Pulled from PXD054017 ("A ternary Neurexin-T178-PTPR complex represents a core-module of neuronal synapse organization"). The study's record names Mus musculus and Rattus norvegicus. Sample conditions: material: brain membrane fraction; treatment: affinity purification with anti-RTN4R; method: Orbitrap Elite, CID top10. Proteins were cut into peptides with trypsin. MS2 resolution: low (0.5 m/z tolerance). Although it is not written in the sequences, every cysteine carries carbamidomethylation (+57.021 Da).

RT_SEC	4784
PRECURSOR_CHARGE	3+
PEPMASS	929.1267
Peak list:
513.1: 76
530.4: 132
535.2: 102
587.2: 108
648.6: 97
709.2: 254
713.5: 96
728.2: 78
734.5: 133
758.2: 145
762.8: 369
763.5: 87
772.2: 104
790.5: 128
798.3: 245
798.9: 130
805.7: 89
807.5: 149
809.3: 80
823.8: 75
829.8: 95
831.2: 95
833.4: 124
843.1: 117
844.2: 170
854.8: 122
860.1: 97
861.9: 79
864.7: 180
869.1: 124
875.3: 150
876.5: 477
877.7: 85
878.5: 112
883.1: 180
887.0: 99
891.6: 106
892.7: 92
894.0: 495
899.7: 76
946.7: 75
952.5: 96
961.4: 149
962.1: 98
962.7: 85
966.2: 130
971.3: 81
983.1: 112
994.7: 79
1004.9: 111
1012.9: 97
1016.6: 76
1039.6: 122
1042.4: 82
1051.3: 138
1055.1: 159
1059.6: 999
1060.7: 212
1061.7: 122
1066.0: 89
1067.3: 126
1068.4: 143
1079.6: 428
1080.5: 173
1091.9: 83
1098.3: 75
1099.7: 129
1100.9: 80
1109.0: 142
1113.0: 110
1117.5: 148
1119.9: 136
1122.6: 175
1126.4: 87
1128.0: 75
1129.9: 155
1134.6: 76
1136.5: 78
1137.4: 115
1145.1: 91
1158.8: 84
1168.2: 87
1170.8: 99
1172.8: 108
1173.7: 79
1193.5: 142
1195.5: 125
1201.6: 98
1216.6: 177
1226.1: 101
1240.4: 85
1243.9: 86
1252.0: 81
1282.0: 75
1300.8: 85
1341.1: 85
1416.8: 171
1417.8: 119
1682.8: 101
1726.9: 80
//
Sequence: (fo)-APSAGTDGPLALYGWGALPAENISLCR (fair); or APSAGT(fo)DGPLALYGWGALPAENISLCR (speculative)
Same sequence; the site is what is uncertain.
Fragment matches for the first candidate: 513.1: b6; 535.2: y4; 648.6: y5; 762.8: b16-H2O²⁺ or y6; 772.2: b16²⁺ or y14²⁺; 807.5: b17²⁺; 891.6: y7; 962.7: y8; 1051.3: y19²⁺; 1059.6: y9; 1060.7: y9+i; 1079.6: b12 or y20²⁺; 1126.4: b23²⁺; 1128.0: y21-H2O²⁺; 1137.4: y21²⁺; 1172.8: y10; 1173.7: y10+i; 1226.1: b25²⁺; 1243.9: y11; 1252.0: y24²⁺; 1300.8: y12; 1726.9: b18